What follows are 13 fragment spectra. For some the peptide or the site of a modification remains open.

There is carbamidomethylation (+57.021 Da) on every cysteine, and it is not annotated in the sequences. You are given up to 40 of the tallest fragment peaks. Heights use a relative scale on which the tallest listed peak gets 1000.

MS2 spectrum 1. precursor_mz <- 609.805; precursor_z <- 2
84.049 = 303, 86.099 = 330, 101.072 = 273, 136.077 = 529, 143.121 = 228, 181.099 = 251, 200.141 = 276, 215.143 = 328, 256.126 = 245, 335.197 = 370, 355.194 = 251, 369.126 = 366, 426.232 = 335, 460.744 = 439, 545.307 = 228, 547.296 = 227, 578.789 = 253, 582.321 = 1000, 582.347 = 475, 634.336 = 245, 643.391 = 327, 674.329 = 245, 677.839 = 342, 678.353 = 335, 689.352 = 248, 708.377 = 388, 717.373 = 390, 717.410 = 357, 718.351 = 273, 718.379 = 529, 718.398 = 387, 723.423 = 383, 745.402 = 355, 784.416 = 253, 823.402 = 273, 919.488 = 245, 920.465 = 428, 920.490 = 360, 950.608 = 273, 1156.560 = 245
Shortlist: not identified

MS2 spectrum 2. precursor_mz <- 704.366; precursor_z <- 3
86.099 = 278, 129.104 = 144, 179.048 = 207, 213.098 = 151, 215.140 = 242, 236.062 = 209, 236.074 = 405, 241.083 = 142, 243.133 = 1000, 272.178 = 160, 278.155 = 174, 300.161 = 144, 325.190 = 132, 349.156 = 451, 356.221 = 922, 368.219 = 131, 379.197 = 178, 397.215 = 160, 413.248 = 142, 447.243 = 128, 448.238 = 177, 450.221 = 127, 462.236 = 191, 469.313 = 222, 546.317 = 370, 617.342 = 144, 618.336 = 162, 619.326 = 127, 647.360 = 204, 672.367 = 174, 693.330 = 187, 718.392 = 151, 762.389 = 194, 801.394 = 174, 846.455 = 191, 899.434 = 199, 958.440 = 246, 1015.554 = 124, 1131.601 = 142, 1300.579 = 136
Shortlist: no reliable match

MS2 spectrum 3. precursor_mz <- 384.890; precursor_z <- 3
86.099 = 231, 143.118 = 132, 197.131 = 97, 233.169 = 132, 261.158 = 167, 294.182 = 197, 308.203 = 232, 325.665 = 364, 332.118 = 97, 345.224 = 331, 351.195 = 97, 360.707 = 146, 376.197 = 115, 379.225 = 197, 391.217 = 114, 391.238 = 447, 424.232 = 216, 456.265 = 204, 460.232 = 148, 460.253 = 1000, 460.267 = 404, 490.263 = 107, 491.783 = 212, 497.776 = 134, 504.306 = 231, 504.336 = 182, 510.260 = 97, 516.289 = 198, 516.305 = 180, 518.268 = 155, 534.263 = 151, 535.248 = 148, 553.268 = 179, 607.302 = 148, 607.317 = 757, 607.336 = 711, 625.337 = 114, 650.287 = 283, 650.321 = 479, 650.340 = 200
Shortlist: not identified

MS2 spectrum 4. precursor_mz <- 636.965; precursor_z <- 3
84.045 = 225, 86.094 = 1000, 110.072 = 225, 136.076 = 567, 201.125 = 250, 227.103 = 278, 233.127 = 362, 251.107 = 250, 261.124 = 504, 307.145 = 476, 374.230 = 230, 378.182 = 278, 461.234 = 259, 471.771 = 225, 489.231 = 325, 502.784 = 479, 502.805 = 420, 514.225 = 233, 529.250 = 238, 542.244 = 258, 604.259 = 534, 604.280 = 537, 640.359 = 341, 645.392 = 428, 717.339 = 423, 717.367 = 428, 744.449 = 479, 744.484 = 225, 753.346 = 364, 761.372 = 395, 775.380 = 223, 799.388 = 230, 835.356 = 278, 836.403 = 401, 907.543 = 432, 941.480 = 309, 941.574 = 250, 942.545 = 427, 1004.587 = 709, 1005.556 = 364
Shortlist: none found

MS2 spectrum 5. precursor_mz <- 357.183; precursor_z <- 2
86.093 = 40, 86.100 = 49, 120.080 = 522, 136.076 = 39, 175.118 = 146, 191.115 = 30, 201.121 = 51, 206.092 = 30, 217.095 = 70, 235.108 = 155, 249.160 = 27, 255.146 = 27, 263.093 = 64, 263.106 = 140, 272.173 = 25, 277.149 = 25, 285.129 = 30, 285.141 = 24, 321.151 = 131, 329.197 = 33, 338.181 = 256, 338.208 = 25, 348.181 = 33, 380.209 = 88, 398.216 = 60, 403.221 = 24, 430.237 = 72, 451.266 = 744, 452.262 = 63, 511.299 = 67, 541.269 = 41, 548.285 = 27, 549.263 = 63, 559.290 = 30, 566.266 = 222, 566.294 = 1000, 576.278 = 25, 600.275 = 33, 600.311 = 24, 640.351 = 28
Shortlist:
- GPETGPR, 90%
Formula: C29H48N10O11 | Bond coverage: 5 of 6
Labelled peaks: 175.118 y1 | 255.146 y2-NH3 | 272.173 y2 | 329.197 y3 | 348.181 precursor-H2O++ | 430.237 y4 | 541.269 y5-H2O | 559.290 y5

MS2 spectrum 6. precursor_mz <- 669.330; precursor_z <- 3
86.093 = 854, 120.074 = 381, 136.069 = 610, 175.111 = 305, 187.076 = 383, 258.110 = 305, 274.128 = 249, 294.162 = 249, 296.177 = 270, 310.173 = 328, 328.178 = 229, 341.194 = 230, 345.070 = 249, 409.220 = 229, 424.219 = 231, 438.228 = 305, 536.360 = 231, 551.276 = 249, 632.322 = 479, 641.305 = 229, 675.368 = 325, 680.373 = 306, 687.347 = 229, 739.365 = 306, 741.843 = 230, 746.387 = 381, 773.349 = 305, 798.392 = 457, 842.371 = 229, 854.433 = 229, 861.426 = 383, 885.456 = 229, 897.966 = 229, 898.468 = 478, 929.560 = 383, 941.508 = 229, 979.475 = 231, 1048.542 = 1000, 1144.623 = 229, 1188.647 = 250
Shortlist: no confident match

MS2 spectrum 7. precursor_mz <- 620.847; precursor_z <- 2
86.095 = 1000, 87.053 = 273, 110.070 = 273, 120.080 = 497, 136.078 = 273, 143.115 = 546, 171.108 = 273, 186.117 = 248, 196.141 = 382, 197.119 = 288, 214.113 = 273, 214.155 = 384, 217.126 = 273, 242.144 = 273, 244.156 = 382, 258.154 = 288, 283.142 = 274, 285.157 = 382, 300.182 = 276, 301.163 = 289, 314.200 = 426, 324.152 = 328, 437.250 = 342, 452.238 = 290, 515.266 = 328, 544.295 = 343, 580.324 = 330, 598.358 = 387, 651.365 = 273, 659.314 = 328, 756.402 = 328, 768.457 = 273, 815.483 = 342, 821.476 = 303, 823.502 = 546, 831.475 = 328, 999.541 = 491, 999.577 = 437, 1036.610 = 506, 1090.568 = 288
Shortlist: no peptide assigned

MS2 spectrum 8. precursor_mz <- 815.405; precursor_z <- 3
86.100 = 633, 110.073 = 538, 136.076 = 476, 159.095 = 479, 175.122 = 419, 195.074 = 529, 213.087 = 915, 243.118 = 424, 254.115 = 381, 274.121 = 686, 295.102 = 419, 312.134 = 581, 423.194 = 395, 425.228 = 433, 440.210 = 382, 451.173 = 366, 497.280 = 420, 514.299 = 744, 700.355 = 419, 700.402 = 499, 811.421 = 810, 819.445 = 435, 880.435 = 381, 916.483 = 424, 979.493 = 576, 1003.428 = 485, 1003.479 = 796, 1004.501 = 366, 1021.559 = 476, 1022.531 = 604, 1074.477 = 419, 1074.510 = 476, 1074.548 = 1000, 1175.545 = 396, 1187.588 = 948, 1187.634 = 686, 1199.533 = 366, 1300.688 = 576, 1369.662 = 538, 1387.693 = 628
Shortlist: none found

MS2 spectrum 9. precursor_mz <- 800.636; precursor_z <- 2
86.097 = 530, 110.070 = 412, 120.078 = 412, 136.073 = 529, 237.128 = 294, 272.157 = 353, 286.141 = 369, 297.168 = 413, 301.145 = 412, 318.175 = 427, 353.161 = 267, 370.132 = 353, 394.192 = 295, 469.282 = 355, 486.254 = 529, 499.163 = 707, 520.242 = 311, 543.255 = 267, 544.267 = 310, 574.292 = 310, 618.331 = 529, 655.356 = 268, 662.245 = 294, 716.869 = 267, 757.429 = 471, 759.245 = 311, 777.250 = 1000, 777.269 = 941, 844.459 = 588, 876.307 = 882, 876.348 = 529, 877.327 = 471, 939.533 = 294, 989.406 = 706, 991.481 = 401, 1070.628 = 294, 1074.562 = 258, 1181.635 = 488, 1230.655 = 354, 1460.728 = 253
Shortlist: none found

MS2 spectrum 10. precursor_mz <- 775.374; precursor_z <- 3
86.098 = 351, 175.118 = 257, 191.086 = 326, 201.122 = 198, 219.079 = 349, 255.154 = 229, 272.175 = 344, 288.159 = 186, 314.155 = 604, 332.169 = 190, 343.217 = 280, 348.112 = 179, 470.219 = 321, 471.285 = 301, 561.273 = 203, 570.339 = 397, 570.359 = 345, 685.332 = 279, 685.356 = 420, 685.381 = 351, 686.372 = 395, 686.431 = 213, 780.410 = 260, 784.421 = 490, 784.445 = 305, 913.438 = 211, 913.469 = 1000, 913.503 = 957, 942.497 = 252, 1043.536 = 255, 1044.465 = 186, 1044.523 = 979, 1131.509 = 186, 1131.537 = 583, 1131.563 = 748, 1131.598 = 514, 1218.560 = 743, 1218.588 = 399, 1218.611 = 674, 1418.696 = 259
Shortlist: none found

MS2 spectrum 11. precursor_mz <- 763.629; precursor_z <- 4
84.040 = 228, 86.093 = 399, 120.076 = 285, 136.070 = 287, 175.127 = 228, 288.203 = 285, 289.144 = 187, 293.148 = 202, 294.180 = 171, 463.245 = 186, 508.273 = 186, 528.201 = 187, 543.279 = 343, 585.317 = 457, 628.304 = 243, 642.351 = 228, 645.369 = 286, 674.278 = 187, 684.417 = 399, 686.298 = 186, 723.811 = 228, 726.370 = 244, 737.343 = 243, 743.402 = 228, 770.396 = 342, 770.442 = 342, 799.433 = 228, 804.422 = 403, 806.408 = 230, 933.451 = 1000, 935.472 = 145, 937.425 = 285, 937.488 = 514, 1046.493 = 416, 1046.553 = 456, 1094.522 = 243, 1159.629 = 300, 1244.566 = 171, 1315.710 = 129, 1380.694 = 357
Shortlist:
- RLESGVQFQNEAEIAGYILECENLLR, 50%
Labelled peaks: 288.203 y2 | 543.279 b5 | 642.351 b6 | 933.451 y7 | 1159.629 y9

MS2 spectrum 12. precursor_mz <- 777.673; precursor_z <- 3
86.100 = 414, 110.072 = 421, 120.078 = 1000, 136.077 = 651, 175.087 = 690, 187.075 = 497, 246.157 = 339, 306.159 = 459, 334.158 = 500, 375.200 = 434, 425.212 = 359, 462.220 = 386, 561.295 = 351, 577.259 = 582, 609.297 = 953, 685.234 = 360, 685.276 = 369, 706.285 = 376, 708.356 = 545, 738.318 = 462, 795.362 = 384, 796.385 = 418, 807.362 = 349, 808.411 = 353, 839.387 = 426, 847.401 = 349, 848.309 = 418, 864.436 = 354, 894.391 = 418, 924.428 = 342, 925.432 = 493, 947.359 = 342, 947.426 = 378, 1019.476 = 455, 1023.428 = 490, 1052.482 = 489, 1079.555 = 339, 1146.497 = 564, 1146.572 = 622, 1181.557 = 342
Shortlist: not identified

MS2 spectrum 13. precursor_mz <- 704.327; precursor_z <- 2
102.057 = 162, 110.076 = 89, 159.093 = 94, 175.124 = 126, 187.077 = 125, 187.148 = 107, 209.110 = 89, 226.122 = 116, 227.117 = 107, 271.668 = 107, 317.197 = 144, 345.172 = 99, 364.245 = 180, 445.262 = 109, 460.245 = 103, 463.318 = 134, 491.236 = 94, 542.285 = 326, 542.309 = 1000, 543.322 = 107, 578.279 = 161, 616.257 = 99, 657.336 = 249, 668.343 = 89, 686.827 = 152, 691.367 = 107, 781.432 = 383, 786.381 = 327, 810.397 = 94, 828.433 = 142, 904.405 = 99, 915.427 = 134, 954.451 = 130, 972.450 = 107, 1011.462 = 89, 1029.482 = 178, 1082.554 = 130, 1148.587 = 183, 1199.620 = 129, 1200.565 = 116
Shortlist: no confident match

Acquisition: The sample is from Homo sapiens. Deep one-shot shotgun proteome profiling of an adult human dermal fibroblast cell line using a two-meter monolithic silica C18 capillary column without prefractionation. Triplicate measurements were merged to build a customised protein database for a project on iPS cells. Tryptic digest of 4 µg cell lysate injected directly on a 2 m, 100 µm i.d. monolithic silica C18 capillary column; 8 h gradient at 500 nL/min; TripleTOF 5600; UniProt search, 1% FDR. Digestion of the proteins employed trypsin. MS instrument: TripleTOF 5600.